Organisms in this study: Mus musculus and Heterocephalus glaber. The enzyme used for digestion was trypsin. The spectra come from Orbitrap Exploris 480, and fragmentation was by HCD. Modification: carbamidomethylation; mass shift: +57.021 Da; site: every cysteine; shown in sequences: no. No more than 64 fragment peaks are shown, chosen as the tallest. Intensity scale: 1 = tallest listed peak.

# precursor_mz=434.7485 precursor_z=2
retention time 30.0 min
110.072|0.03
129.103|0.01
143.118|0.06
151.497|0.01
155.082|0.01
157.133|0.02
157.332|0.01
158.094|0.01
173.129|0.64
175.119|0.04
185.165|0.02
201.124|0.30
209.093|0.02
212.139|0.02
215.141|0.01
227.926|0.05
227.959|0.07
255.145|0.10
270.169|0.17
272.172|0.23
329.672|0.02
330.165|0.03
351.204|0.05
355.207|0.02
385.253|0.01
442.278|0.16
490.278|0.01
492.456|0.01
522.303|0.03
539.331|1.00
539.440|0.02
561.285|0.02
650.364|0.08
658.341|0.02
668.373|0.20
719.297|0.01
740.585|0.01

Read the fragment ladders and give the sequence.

The precursor at m/z 434.7485, charge 2+, has a neutral mass of 867.482 Da.

y-ion ladder, read starting at the C-terminus, from H2O plus a proton (19.018):
y1 175.119: +156.101 = R
y2 272.172: +97.053 = P
y3 385.253: +113.081 = L/I
y4 442.278: +57.025 = G
y5 539.331: +97.053 = P
y6 668.373: +129.042 = E
From the last y ion up to MH+: 200.12 = a gap that may be L/I + S, or T + V (this step gives no order)

b series from the N-terminal end, starting value H+ (1.007):
b2 201.124: +200.117 = a gap that may be L/I + S, or T + V (this step gives no order)
b3 330.165: +129.041 = E

What the steps support is [200.117]EPGLPR; they leave the rest open. L is written for L/I.

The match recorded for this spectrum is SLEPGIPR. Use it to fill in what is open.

- SL: calculated 200.116, observed 200.117
Total: 867.481 Da calculated, 867.482 Da from the precursor.

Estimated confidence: 0.99
Peak assignments: int PG 155.082 | y1-NH3 158.094 | a2 173.129 | y1 175.119 | b2 201.124 | y2-NH3 255.145 | y5(2+) 270.169 | y2 272.172 | b3 330.165 | y3 385.253 | y4 442.278 | y5-NH3 522.303 | y5 539.331 | y6-H2O 650.364 | y6 668.373